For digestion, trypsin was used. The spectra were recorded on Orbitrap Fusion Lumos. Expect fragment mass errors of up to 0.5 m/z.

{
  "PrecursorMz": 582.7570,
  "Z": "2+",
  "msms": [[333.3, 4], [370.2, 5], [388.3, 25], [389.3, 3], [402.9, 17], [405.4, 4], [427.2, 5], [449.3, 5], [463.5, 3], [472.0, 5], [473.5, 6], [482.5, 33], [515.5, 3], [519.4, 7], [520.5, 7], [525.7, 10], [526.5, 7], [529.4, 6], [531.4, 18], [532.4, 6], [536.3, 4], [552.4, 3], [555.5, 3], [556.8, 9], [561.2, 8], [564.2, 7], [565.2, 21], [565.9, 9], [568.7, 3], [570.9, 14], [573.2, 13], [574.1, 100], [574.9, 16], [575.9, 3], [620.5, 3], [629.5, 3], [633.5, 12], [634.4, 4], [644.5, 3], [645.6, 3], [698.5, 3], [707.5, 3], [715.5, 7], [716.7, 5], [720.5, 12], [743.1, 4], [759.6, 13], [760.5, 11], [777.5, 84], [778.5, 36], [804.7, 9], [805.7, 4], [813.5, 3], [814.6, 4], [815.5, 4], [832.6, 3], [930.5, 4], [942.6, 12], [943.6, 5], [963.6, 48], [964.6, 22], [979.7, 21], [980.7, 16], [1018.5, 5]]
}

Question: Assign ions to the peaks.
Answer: 333.3 is y3+; 519.4 is y4+; 633.5 is y5+; 720.5 is y6+; 777.5 is y7+; 963.6 is y8+; 482.5 is y8++; 388.3 is b3+; 832.6 is b7+; 1018.5 is b9+; 759.6 is y7-H2O+; 370.2 is b3-H2O+; 574.1 is prec-H2O++; 634.4 is y5+ M+1; 778.5 is y7+ M+1; 964.6 is y8+ M+1

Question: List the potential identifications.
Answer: NSWGSNWGEK (99%)

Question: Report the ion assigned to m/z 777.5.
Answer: The peak at m/z 777.5 comes from y7+, that is, the last 7 residues (GSNWGEK), charge 1+.